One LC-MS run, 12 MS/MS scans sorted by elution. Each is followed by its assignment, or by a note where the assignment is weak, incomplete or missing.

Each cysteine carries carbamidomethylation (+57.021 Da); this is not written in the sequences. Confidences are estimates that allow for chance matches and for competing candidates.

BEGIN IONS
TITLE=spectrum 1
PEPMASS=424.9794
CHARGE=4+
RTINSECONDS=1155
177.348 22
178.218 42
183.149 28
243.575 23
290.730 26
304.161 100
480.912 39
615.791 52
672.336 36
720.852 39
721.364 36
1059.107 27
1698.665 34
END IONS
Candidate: KKPLGERPKDEDER
Match confidence: 90%
Next best: none found
Theoretical neutral mass: 1695.8904 Da
Matched intensity: 53%
Cleavages seen: 4 of 13
Order not fixed by the main ion series: G5-D12, E13-R14
Assignments:
304.161	y2
480.912	y12^3+
615.791	y10^2+
672.336	y11^2+
720.852	y12^2+

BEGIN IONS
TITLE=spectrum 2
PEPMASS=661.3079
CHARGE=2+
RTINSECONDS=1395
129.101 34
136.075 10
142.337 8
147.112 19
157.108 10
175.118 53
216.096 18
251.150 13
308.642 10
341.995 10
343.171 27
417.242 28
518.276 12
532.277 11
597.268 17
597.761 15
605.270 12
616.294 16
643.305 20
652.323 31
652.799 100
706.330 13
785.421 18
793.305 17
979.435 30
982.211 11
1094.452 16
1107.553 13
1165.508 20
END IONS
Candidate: RADCLTQCAAR
Match confidence: 99%
Next best: none found
Theoretical neutral mass: 1320.6027 Da
Matched intensity: 48%
Cleavages seen: 5 of 10
Order not fixed by the main ion series: C4-L5, T6-A10
Assignments:
157.108	y1-H2O
175.118	y1
308.642	b5^2+
343.171	b3
616.294	b5
652.799	precursor-NH3^2+
706.330	y6
979.435	y8
1094.452	y9
1165.508	y10

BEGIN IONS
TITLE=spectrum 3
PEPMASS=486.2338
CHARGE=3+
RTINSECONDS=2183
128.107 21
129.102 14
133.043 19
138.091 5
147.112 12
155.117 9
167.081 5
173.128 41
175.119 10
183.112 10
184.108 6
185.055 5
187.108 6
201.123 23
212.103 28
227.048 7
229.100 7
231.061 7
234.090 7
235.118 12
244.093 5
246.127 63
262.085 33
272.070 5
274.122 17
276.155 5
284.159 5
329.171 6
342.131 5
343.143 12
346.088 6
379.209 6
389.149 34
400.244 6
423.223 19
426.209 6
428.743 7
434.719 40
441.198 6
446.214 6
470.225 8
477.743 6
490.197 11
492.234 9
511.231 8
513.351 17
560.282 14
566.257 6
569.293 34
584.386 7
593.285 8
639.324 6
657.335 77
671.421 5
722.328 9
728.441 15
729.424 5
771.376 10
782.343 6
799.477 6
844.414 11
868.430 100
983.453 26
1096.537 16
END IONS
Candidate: VTCLDPNPHFEK
Match confidence: 99%
Next best: none found
Theoretical neutral mass: 1455.6816 Da
Matched intensity: 74%
Cleavages seen: 10 of 11
Order not fixed by the main ion series: V1-T2
Assignments:
129.102	y1-H2O
133.043	Imm-C(cam)
147.112	y1
173.128	a2
183.112	b2-H2O
184.108	internal PN-CO
201.123	b2
212.103	internal PN
234.090	internal TC-CO
235.118	internal PH
246.127	internal CL-CO
262.085	internal TC
274.122	internal CL
276.155	y2
329.171	y5^2+
343.143	b3-H2O
389.149	internal CLD
423.223	y3
426.209	y7-NH3^2+
434.719	y7^2+
446.214	internal PNPH
490.197	internal TCLD
492.234	y8^2+
511.231	internal PHFE
560.282	y4
593.285	internal PNPHF
639.324	y5-H2O
657.335	y5
722.328	internal PNPHFE
771.376	y6
782.343	b7-H2O
868.430	y7
983.453	y8
1096.537	y9

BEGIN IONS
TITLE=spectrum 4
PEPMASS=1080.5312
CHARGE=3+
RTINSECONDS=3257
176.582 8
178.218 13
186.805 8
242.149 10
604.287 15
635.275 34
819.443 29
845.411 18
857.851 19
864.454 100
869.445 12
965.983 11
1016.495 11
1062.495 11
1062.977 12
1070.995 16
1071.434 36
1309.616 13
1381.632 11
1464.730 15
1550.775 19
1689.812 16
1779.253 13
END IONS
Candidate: LQQQASGRPPMDLQPQSSDEQVPLHEAPR
Match confidence: 60%
Next best: other (confidence 40%)
Assignments:
242.149	b2
819.443	y7
845.411	y15^2+
869.445	b8
965.983	y17^2+
1309.616	b12
1550.775	b14
1689.812	y15

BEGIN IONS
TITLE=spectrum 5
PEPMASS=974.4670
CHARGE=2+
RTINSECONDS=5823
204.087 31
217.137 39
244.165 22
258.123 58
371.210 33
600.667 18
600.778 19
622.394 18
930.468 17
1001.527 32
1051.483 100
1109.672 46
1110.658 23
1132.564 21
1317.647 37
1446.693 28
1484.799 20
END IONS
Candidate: WALMEGQMAQLQESTPK
Match confidence: 90%
Next best: none found
Theoretical neutral mass: 1946.9230 Da
Matched intensity: 41%
Cleavages seen: 7 of 16
Order not fixed by the main ion series: W1-A2, G6-Q7, A9-T15, P16-K17
Assignments:
244.165	y2
258.123	b2
371.210	b3
1001.527	y9
1132.564	y10
1317.647	y12
1446.693	y13

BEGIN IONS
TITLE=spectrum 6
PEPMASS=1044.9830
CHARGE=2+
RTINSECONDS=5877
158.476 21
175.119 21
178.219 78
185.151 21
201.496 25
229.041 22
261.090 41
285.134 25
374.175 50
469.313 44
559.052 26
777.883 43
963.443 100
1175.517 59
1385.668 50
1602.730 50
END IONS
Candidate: MEILGCPLPDPNNYYHR
Match confidence: 90%
Next best: none found
Theoretical neutral mass: 2087.9557 Da
Matched intensity: 55%
Cleavages seen: 7 of 16
Order not fixed by the main ion series: M1-E2, G5-C6, P7-L8, P9-D10, P11-H16
Assignments:
175.119	y1
261.090	b2
374.175	b3
963.443	y7
1175.517	y9
1385.668	y11
1602.730	y13

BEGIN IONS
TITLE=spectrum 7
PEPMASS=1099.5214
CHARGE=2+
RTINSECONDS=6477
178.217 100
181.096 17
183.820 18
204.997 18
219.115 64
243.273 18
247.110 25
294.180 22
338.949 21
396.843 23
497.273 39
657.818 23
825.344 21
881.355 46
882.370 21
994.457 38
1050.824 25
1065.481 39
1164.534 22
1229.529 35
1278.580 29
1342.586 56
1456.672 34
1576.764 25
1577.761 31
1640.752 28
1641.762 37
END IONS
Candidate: M(ox)VPTINAINYALGNEM(ox)VCR
Match confidence: 90%
Next best: none found
Theoretical neutral mass: 2197.0330 Da
Matched intensity: 46%
Cleavages seen: 6 of 18
Order not fixed by the main ion series: M1-V2, P3-I5, N6-I8, N9-Y10, G13-R19
Assignments:
219.115	a2
247.110	b2
497.273	internal PTINA
881.355	y7
994.457	y8
1065.481	y9
1278.580	y11-CH4SO
1342.586	y11
1640.752	y14
1641.762	y14 isotope

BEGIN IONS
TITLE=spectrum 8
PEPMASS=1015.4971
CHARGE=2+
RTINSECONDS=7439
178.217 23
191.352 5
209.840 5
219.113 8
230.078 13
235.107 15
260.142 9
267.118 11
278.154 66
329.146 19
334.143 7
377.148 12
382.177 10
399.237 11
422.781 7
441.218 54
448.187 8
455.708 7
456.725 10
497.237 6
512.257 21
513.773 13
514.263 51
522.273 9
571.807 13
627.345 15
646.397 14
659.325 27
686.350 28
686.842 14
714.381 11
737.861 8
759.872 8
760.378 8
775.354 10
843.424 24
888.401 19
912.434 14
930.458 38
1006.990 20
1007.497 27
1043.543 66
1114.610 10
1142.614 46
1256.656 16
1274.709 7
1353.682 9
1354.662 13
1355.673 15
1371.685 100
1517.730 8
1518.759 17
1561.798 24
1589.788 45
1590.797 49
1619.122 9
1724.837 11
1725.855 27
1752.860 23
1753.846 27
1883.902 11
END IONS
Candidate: RLEDLSESIVNDFAYMK
Match confidence: 99%
Next best: none found
Theoretical neutral mass: 2028.9826 Da
Matched intensity: 82%
Cleavages seen: 14 of 16
Order not fixed by the main ion series: R1-E3
Assignments:
219.113	internal FA
230.078	internal ND
235.107	internal AY
260.142	y2-H2O
278.154	y2
329.146	internal VND
334.143	internal DFA
377.148	internal NDF
382.177	internal FAY
399.237	b3
441.218	y3
448.187	internal NDFA
456.725	b8-H2O^2+
497.237	b4-NH3
512.257	y4
514.263	b4
522.273	b9^2+
571.807	b10^2+
627.345	b5
659.325	y5
686.350	b12^2+
714.381	b6
759.872	b13^2+
760.378	b13^2+ isotope
843.424	b7
888.401	y7
930.458	b8
1006.990	precursor-NH3^2+
1007.497	precursor-NH3^2+ isotope
1043.543	b9
1114.610	a10
1142.614	b10
1256.656	b11
1353.682	b12-H2O
1354.662	b12-NH3
1355.673	b12-NH3 isotope
1371.685	b12
1518.759	b13
1561.798	a14
1589.788	b14
1590.797	b14 isotope
1752.860	b15
1883.902	b16

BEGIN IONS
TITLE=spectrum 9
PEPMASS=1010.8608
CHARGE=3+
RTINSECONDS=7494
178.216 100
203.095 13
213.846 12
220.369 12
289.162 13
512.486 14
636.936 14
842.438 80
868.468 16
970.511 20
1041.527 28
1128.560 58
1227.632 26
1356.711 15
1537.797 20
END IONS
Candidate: ALELLEQAAVGPAPDSLQVSAQPAEQELR
Match confidence: 60%
Next best: other (confidence 40%)
Assignments:
842.438	y7
868.468	b8
970.511	y8
1041.527	y9
1128.560	y10
1227.632	y11
1537.797	y14-H2O

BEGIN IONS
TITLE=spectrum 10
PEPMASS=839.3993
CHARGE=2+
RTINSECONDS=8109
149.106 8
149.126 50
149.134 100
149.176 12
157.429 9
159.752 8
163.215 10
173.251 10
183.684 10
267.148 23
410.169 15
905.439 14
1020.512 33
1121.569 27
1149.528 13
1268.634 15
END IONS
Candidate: FFDFTGMTLDQSLR
Match confidence: 60%
Next best: other (confidence 40%)
Assignments:
267.148	a2
410.169	b3
1020.512	y9
1121.569	y10
1268.634	y11

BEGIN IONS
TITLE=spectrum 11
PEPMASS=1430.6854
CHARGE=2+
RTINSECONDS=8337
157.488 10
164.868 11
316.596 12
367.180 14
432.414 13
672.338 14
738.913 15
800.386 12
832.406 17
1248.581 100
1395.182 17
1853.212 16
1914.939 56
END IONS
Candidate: AVTDACSLQPDIDLLPFGDQTEIGER
Match confidence: 60%
Next best: other (confidence 40%)
Assignments:
832.406	y7
1248.581	y11
1395.182	y25^2+
1914.939	y17

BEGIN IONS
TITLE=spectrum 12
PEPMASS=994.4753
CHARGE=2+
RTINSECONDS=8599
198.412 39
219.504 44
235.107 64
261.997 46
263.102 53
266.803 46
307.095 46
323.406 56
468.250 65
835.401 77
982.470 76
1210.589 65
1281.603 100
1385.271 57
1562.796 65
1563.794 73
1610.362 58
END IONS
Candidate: DFYPAIADLFAESLQCK
Match confidence: 90%
Next best: none found
Theoretical neutral mass: 1986.9397 Da
Matched intensity: 62%
Cleavages seen: 6 of 16
Order not fixed by the main ion series: D1-F2, P4-I6, D8-L9, A11-K17
Assignments:
235.107	a2
263.102	b2
468.250	internal PAIAD
835.401	y7
982.470	y8
1210.589	y10
1281.603	y11
1562.796	y14
1563.794	y14 isotope

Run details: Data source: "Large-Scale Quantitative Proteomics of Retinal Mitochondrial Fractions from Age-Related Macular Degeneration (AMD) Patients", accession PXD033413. The material is from Homo sapiens. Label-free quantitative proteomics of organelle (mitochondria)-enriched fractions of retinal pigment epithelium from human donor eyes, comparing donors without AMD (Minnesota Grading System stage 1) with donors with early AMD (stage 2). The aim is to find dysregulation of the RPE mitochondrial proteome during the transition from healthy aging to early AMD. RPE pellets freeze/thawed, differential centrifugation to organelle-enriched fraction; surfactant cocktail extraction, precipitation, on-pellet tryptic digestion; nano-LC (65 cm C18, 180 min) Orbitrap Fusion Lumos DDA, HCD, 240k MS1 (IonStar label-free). The sample: material: retinal pigment epithelium, organelle-enriched fraction; clinical group: no AMD (Minnesota Grading System stage 1). Digest: trypsin. These spectra were measured on Orbitrap Fusion Lumos.